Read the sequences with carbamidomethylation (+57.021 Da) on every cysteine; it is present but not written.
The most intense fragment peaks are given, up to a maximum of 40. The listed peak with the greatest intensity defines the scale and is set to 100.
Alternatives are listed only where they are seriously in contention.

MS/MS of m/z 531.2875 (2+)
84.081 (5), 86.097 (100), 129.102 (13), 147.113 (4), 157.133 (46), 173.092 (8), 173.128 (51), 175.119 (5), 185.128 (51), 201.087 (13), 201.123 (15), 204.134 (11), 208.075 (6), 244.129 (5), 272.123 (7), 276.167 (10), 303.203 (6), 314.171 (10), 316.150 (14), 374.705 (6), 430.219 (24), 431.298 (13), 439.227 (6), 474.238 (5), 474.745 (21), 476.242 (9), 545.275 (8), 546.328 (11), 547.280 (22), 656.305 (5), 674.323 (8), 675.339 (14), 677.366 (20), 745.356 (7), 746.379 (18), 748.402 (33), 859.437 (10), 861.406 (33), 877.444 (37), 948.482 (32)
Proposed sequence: IAEAMDKVGK
P(correct): 99%
Chemical formula: C45H80N12O15S; Theoretical neutral mass: 1060.5587 Da; Precursor mass error: +1.7 ppm; Intensity explained: 69%; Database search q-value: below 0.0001; Residues the ladder does not order: none
Ions assigned:
147.113  y1
204.134  y2
303.203  y3
431.298  y4
546.328  y5
677.366  y6
748.402  y7
374.705  y7^2
877.444  y8
439.227  y8^2
948.482  y9
474.745  y9^2
185.128  b2
314.171  b3
129.102  y1-18
859.437  y8-18
430.219  y8-18^2
157.133  a2
173.092  int(AE-28)
201.087  int(AE)
244.129  int(DK)
272.123  int(AEA)
474.238  int(MDKV)
84.081  K-17 immonium
86.097  L/I immonium

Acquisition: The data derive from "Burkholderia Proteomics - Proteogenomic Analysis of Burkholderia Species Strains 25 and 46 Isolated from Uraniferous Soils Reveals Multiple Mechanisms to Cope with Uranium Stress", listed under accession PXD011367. The sample material stems from Burkholderia sp. H5.7(2011). The sample: strain: SRS-46; genome: SAMN08567954; material: cells; treatment: uranyl nitrate; dose: 1000 µM uranium; time: 1 day; medium: 4 M medium with 0.04% yeast extract. The proteins underwent trypsin digestion. The spectra were recorded on Q Exactive.